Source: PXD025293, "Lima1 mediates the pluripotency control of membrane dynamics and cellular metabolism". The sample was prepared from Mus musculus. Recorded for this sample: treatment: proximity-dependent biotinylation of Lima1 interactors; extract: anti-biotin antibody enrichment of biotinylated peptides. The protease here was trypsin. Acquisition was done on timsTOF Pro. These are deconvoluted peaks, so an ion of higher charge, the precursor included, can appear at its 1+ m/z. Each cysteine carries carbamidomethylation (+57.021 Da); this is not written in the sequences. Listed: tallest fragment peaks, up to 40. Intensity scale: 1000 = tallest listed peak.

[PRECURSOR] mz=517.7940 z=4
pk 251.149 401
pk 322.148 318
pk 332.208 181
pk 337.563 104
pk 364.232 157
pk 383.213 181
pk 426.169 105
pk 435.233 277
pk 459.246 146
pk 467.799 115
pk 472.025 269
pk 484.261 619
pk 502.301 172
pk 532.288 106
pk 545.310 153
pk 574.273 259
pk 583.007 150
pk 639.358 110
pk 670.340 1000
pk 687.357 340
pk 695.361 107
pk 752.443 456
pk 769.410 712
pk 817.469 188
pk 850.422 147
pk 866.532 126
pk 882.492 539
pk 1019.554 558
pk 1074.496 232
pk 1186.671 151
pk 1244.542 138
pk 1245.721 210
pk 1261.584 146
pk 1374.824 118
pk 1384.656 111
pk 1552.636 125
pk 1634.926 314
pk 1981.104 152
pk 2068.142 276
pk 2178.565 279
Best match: SPHIPYKLLHLVWTHAR
Confidence: confident
Monoisotopic mass: 2067.1530 Da; Bond coverage: 12 of 16; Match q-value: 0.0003; Source protein: Ubiquitin carboxyl-terminal hydrolase 22 (Usp22, Q5DU02); Position in protein: 237-253; Measured neutral mass: 2067.147 Da; Order not shown by the fragments: P2-H3, H15-R17
Explained peaks: 670.340 -> y5, 769.410 -> y6, 484.261 -> y4, 1019.554 -> y8, 882.492 -> y7, 752.443 -> PYKLLH internal, 251.149 -> HI internal, 322.148 -> b3, 435.233 -> b4, 2068.142 -> prec, 1245.721 -> y10, 817.469 -> y13++, 383.213 -> y3, 502.301 -> IPYK internal, 364.232 -> LLH internal, 545.310 -> y13+++, 1981.104 -> y16, 1186.671 -> b10, 583.007 -> y14+++, 695.361 -> b6, 532.288 -> b5